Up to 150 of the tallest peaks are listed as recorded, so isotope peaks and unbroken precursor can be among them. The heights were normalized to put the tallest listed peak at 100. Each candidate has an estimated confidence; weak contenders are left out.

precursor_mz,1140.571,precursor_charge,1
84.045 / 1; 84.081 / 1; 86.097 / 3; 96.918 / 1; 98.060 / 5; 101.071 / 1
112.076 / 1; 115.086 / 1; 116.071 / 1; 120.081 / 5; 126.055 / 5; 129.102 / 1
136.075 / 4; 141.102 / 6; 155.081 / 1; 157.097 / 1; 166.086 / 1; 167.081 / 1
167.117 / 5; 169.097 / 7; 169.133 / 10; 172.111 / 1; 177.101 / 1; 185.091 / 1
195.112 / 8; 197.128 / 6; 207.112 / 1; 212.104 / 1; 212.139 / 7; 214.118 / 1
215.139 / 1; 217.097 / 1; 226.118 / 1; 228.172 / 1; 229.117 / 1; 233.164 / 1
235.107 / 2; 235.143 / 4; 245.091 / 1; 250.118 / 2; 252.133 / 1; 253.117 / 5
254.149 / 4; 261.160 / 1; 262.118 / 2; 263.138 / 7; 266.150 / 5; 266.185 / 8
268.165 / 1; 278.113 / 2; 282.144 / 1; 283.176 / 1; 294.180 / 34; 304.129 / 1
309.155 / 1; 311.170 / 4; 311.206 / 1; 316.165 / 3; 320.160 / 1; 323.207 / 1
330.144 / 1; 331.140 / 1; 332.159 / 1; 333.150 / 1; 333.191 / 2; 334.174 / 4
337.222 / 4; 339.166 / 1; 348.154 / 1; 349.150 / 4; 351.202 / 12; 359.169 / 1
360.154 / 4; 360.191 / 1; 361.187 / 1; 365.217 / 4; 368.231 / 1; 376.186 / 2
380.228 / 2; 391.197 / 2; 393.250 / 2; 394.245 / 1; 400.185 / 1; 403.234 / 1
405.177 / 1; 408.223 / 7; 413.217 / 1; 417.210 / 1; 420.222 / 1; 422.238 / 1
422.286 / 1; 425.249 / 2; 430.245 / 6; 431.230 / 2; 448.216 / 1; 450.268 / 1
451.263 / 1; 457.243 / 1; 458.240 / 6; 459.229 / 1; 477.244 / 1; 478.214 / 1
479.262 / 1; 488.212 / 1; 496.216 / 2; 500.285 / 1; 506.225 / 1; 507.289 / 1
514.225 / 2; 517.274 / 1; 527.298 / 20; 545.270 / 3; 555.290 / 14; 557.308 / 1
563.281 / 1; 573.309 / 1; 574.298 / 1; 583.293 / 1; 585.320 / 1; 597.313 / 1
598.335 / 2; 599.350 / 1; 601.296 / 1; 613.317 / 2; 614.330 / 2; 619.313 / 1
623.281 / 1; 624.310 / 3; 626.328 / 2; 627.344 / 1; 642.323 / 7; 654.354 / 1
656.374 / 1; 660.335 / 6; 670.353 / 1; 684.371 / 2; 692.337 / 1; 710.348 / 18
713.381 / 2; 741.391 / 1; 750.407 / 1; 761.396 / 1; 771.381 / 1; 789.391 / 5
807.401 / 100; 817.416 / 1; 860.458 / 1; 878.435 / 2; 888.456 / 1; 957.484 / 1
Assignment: VYAPPVGGFSF, probability 99%
Modified residues: none | Chemical formula: C57H77N11O14 | Calculated monoisotopic mass: 1139.5651 Da | Backbone bonds with an ion: 8 of 10 | Protein match: Proteasome subunit beta type-7 (PSMB7, Q99436) | Protein's organism: Homo sapiens | Observed mass: 1139.564 Da | Stretches of unproven order: V1-Y2, P5-V6
Explained peaks: immonium F (120.081); immonium Y (136.075); y(1) (166.086); int. VGG (214.118); y(2)-18 (235.107); a(2) (235.143); y(2) (253.117); int. PVG (254.149); int. GGF (262.118); b(2) (263.138); int. APP (266.150); int. PPV (294.180); int. PVGG (311.170); int. YAP (332.159); b(3) (334.174); int. GGFS (349.150); int. PPVG (351.202); int. VGGF (361.187); int. APPV (365.217); y(3) (400.185); a(4) (403.234); int. PPVGG (408.223); b(4) (431.230); int. PVGGF (458.240); y(5)-18 (496.216); y(5) (514.225); int. PVGGFS (545.270); int. PPVGGF (555.290); a(6) (599.350); b(6) (627.344); a(7) (656.374); b(7) (684.371); y(7)-18 (692.337); y(7) (710.348); b(8) (741.391); y(8)-18 (789.391); y(8) (807.401); a(9) (860.458); y(9) (878.435); b(9) (888.456); b(10)-18 (957.484)

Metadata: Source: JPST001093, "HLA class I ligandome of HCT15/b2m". The sample under study is from Homo sapiens. No protease was added before measurement. Instrument for these spectra: Q Exactive.